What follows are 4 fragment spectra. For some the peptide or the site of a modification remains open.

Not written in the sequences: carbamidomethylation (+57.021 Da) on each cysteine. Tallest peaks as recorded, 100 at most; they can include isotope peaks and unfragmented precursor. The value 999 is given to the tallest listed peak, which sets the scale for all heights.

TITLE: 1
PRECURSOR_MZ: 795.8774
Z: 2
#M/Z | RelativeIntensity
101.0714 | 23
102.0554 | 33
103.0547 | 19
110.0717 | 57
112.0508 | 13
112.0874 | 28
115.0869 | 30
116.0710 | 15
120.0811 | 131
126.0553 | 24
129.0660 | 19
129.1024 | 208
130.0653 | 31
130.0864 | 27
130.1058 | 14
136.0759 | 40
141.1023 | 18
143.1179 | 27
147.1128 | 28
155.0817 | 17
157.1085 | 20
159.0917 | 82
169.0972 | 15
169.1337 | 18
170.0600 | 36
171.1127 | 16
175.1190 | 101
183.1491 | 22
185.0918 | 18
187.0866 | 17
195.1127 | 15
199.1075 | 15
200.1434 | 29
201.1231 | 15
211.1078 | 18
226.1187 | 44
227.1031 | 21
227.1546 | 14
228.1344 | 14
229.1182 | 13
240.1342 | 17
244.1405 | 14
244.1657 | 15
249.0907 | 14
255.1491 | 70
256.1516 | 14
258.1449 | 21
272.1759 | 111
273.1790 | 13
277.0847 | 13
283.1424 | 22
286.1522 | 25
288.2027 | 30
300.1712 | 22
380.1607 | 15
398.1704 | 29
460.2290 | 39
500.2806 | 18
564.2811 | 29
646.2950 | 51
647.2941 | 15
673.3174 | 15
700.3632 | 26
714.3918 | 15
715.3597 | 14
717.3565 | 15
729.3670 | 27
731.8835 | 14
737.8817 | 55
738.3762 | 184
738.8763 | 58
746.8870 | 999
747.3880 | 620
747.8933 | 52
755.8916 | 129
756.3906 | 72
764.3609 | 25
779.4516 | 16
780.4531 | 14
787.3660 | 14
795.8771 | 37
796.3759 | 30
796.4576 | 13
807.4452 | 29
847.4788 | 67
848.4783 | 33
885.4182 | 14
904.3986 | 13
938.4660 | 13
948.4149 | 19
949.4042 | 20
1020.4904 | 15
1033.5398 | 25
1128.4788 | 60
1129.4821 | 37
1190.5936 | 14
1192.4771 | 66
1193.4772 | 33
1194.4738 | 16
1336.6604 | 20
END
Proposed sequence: RSFS[+79.9663]ADNFIGIQR
Match confidence: 75%
Next best: RS[+79.9663]FSADNFIGIQR (confidence 25%)
The site of the modification is ambiguous.
Species: Homo sapiens
Peak annotations under the best match: 746.89 (prec-98^2); 747.39 (prec-98^2 isotope); 120.08 (immonium F); 175.12 (y1); 847.48 (y7); 747.89 (prec-98^2 2nd isotope); 646.30 (b6-98); 460.23 (b4-98); 795.88 (prec^2); 848.48 (y7 isotope); 796.38 (prec^2 isotope); 112.09 (immonium R-17); 1033.54 (y9); 286.15 (y2-17); 101.07 (immonium Q); 157.11 (y1-18); 1336.66 (y12-98); 647.29 (b6-98 isotope); 1020.49 (b9-98); 787.37 (prec-17^2); 1190.59 (b11-98); 244.14 (b2)

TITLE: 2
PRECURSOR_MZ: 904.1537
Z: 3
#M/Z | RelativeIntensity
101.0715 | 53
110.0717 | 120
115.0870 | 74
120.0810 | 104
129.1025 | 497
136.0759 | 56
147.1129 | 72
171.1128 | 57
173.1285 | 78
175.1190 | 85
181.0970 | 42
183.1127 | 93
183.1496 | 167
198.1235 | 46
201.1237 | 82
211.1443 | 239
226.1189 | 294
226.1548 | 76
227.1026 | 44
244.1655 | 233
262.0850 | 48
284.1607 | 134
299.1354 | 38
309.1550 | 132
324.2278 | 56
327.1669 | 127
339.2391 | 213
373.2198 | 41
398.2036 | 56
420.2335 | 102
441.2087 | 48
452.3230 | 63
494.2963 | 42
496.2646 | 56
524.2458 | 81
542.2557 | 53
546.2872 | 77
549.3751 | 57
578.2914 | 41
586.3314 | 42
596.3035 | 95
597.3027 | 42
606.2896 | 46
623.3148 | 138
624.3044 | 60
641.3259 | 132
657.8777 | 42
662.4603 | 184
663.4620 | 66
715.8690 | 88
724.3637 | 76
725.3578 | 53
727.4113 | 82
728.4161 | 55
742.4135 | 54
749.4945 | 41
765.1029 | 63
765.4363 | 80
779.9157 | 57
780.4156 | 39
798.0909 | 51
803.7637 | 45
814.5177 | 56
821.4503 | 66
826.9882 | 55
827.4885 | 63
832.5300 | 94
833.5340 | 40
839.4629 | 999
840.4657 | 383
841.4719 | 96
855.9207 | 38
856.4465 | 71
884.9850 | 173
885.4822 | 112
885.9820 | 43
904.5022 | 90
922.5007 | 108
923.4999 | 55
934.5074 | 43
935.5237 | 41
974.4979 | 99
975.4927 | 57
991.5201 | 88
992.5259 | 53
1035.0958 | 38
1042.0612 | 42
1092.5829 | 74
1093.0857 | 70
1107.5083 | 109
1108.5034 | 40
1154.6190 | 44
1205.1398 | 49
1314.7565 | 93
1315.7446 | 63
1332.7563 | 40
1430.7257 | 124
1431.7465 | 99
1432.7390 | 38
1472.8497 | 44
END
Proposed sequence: ISTPQTNTVPIKPLIST[+79.9663]PPVSSQPK
Match confidence: 75%
Next best: ISTPQTNTVPIKPLIS[+79.9663]TPPVSSQPK (confidence 20%)
The site of the modification is ambiguous.
Species: Homo sapiens
Peak annotations under the best match: 839.46 (y8); 129.10 (y1-18); 840.47 (y8 isotope); 244.17 (y2); 339.24 (internal-PIK); 662.46 (internal-PIKPLI); 884.99 (y16^2); 284.16 (b3-18); 641.33 (internal-PQTNTV); 309.16 (internal-TPQ-18); 327.17 (internal-TPQ); 1430.73 (y13); 885.48 (y16^2 isotope); 1107.51 (y10); 922.50 (y9-98); 420.23 (y8^2); 1431.75 (y13 isotope); 841.47 (y8 2nd isotope); 596.30 (internal-PPVSSQ); 183.11 (b2-18); 715.87 (y13^2); 201.12 (b2); 173.13 (a2); 546.29 (y5); 724.36 (b7-18); 226.15 (y2-18); 1092.58 (y20^2); 147.11 (y1); 1093.09 (y20^2 isotope); 663.46 (internal-PIKPLI isotope); 821.45 (y8-18); 452.32 (internal-IKPL); 779.92 (y14^2); 549.38 (internal-PIKPL); 324.23 (internal-PLI); 923.50 (y9-98 isotope); 742.41 (y7); 725.36 (b7-18 isotope); 542.26 (internal-PQTNT); 101.07 (immonium Q); 1205.14 (y22^2); 441.21 (internal-PQTN); 803.76 (y22^3); 1472.85 (b14-18); 885.98 (y16^2 2nd isotope); 934.51 (y17^2); 597.30 (internal-PPVSSQ isotope); 1042.06 (y19^2); 1332.76 (y13-98); 1108.50 (y10 isotope); 780.42 (y14^2 isotope); 1432.74 (y13 2nd isotope)

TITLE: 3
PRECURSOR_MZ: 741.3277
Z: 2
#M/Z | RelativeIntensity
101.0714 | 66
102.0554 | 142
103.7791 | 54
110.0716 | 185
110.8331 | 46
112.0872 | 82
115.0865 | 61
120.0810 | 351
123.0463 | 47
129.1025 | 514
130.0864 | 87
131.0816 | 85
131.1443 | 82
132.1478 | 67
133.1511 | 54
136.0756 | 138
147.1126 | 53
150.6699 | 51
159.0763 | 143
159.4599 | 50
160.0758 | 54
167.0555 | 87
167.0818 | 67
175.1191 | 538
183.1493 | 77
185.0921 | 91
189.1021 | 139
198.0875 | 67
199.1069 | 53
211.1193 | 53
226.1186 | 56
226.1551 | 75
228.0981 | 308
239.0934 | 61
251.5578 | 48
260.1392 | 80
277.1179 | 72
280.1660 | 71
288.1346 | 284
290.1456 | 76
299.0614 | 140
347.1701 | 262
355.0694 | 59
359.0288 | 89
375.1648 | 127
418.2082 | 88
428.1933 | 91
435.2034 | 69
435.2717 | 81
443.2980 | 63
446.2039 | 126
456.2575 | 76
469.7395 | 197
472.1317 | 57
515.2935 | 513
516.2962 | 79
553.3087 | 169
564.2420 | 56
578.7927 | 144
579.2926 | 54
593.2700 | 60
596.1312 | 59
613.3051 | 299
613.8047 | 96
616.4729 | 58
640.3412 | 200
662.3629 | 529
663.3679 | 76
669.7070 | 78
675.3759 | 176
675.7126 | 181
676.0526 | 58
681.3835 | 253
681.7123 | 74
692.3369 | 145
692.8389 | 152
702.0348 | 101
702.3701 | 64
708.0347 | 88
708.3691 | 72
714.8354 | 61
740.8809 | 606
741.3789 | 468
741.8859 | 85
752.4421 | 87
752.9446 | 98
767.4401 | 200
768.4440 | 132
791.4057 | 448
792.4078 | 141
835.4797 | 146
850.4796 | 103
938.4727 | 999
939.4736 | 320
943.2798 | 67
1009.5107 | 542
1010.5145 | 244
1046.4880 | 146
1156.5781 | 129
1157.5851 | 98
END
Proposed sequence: SAS[+79.9663]FAFEFPKDR
Match confidence: 98%
Matched intensity: 49%
Species: Homo sapiens
Peak annotations: 938.47 (y7); 1009.51 (y8); 175.12 (y1); 662.36 (y5); 515.29 (y4); 791.41 (y6); 120.08 (immonium F); 939.47 (y7 isotope); 228.10 (b3-98); 613.31 (y10-98^2); 1010.51 (y8 isotope); 469.74 (y7^2); 692.84 (prec-98^2 isotope); 692.34 (prec-98^2); 578.79 (y9^2); 159.08 (b2); 102.06 (immonium E); 792.41 (y6 isotope); 1156.58 (y9); 375.16 (b4-98); 446.20 (b5-98); 1157.59 (y9 isotope); 613.80 (y10-98^2 isotope); 131.08 (a2); 112.09 (immonium R-17); 516.30 (y4 isotope); 663.37 (y5 isotope); 290.15 (y2); 226.16 (internal-PK); 277.12 (internal-FE); 593.27 (b6-98); 579.29 (y9^2 isotope)

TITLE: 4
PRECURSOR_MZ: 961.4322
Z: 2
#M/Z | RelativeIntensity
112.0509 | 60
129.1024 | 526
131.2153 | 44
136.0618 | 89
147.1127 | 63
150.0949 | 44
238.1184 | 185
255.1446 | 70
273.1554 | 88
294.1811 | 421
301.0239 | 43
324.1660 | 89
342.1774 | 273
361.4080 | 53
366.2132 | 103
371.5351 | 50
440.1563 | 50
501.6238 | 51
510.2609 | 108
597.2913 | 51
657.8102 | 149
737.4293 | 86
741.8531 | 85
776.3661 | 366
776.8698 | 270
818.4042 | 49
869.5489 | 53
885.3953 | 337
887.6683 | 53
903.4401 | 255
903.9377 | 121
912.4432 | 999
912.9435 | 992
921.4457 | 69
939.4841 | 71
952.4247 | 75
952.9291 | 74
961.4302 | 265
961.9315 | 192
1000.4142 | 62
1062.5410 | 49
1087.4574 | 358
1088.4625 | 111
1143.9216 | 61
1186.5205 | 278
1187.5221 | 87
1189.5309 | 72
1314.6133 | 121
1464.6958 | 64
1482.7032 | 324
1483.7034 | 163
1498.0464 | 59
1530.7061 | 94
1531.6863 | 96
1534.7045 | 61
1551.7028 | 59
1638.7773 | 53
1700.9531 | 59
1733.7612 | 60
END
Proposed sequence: GSKS[+79.9663]PAKVSDGGSSSTDFK
Match confidence: 99%
Matched intensity: 79%
Species: Homo sapiens
Peak annotations: 912.44 (prec-98^2); 912.94 (prec-98^2 isotope); 129.10 (y1-18); 294.18 (y2); 776.37 (y16-98^2); 1087.46 (y11); 885.40 (y9); 1482.70 (y15); 1186.52 (y12); 342.18 (b4-98); 776.87 (y16-98^2 isotope); 961.43 (prec^2); 961.93 (prec^2 isotope); 1483.70 (y15 isotope); 657.81 (y13^2); 1314.61 (y13); 1088.46 (y11 isotope); 510.26 (y4); 1531.69 (b17-98 isotope); 1530.71 (b17-98); 273.16 (b3); 1187.52 (y12 isotope); 737.43 (b8-98); 741.85 (y15^2); 952.42 (prec-18^2); 952.93 (prec-18^2 isotope); 939.48 (b10-98); 255.14 (b3-18); 1464.70 (y15-18); 147.11 (y1); 1000.41 (y10); 597.29 (y5); 440.16 (b4)

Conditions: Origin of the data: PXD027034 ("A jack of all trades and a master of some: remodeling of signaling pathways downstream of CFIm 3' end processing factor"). Sample organism: Homo sapiens. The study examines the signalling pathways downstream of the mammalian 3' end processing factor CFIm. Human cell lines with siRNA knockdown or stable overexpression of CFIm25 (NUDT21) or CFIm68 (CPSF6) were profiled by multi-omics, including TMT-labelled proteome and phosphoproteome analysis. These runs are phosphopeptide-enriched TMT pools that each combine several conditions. Instrument of acquisition: Q Exactive HF.